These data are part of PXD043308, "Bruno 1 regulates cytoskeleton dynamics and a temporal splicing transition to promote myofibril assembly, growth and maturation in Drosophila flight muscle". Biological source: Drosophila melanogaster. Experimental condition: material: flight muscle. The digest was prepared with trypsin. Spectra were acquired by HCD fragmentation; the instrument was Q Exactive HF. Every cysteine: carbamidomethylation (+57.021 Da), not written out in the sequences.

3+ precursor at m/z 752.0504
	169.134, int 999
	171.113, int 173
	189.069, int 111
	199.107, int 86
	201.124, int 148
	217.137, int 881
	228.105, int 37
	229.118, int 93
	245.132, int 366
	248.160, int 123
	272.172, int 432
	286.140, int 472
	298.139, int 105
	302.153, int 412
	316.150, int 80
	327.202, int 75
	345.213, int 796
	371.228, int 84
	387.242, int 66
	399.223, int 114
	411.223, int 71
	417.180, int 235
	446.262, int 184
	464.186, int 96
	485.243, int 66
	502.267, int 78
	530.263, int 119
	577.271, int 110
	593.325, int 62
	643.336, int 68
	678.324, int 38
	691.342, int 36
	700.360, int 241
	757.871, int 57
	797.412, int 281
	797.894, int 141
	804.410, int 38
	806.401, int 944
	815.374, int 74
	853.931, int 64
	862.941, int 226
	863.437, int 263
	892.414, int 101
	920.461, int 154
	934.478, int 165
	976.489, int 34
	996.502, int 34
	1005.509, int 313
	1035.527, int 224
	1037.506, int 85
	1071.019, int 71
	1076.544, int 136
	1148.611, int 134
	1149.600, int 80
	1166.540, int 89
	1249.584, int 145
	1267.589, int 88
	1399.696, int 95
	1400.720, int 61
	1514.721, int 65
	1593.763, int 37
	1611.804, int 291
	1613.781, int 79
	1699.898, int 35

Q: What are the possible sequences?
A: IMGLDLPDGGHLTHGFFTPTK
How sure: 99%

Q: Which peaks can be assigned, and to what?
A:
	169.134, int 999 unassigned
	171.113, int 173 internal GL
	189.069, int 111 internal MG
	199.107, int 86 internal TP
	201.124, int 148 internal LD-CO
	217.137, int 881 a2+
	228.105, int 37 unassigned
	229.118, int 93 internal LD
	245.132, int 366 b2+
	248.160, int 123 y2+
	272.172, int 432 unassigned
	286.140, int 472 internal GLD
	298.139, int 105 unassigned
	302.153, int 412 b3+
	316.150, int 80 unassigned
	327.202, int 75 y3-H2O+
	345.213, int 796 y3+
	371.228, int 84 unassigned
	387.242, int 66 unassigned
	399.223, int 114 internal GLDL
	411.223, int 71 unassigned
	417.180, int 235 internal MGLD
	446.262, int 184 y4+
	464.186, int 96 internal PDGGH
	485.243, int 66 unassigned
	502.267, int 78 a5+
	530.263, int 119 b5+
	577.271, int 110 internal PDGGHL
	593.325, int 62 y5+
	643.336, int 68 unassigned
	678.324, int 38 unassigned
	691.342, int 36 unassigned
	700.360, int 241 y13++
	757.871, int 57 b15++
	797.412, int 281 y7+
	797.894, int 141 y15-NH3++
	804.410, int 38 unassigned
	806.401, int 944 y15++
	815.374, int 74 unassigned
	853.931, int 64 y16-H2O++
	862.941, int 226 y16++
	863.437, int 263 y16++ isotope
	892.414, int 101 unassigned
	920.461, int 154 y17++
	934.478, int 165 y8+
	976.489, int 34 unassigned
	996.502, int 34 y19-H2O++
	1005.509, int 313 y19++
	1035.527, int 224 y9+
	1037.506, int 85 unassigned
	1071.019, int 71 y20++
	1076.544, int 136 unassigned
	1148.611, int 134 y10+
	1149.600, int 80 unassigned
	1166.540, int 89 unassigned
	1249.584, int 145 unassigned
	1267.589, int 88 unassigned
	1399.696, int 95 y13+
	1400.720, int 61 unassigned
	1514.721, int 65 unassigned
	1593.763, int 37 y15-H2O+
	1611.804, int 291 y15+
	1613.781, int 79 unassigned
	1699.898, int 35 unassigned

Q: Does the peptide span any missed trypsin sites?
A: None present.

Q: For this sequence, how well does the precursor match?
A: Against the calculated m/z of 752.0490, the error is +1.8 ppm.